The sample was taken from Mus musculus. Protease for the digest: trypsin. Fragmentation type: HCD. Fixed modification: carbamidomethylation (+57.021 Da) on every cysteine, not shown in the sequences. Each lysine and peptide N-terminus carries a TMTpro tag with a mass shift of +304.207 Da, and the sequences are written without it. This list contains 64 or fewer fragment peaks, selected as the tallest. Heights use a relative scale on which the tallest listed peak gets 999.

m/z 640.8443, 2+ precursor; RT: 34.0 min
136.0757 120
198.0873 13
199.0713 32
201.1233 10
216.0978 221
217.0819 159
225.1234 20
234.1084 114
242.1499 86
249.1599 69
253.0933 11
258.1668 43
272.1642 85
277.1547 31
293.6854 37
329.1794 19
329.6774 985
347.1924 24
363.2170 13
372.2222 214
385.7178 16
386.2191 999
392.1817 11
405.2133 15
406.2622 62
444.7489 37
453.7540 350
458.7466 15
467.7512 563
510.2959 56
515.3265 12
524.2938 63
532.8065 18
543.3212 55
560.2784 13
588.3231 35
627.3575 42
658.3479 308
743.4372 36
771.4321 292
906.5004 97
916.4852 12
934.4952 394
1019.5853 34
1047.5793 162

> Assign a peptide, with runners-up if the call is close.
THDLYIQS (99%)

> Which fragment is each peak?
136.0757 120 imm. Y
198.0873 13 unknown
199.0713 32 unknown
201.1233 10 unknown
216.0978 221 y_2-H2O
217.0819 159 y_2-NH3
225.1234 20 unknown
234.1084 114 y_2
242.1499 86 internal IQ
249.1599 69 internal LY-CO
253.0933 11 internal HD
258.1668 43 unknown
272.1642 85 unknown
277.1547 31 internal LY
293.6854 37 unknown
329.1794 19 y_3-H2O
329.6774 985 unknown
347.1924 24 y_3
363.2170 13 unknown
372.2222 214 unknown
385.7178 16 unknown
386.2191 999 b_4++
392.1817 11 internal DLY
405.2133 15 internal YIQ
406.2622 62 b_1
444.7489 37 unknown
453.7540 350 unknown
458.7466 15 b_5-H2O++
467.7512 563 b_5++
510.2959 56 unknown
515.3265 12 a_2
524.2938 63 b_6++
532.8065 18 unknown
543.3212 55 b_2
560.2784 13 unknown
588.3231 35 b_7++
627.3575 42 unknown
658.3479 308 b_3
743.4372 36 a_4
771.4321 292 b_4
906.5004 97 a_5
916.4852 12 b_5-H2O
934.4952 394 b_5
1019.5853 34 a_6
1047.5793 162 b_6

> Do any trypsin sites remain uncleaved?
None present.

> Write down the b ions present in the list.
b1, b2, b3, b4, b5, b6 and b7.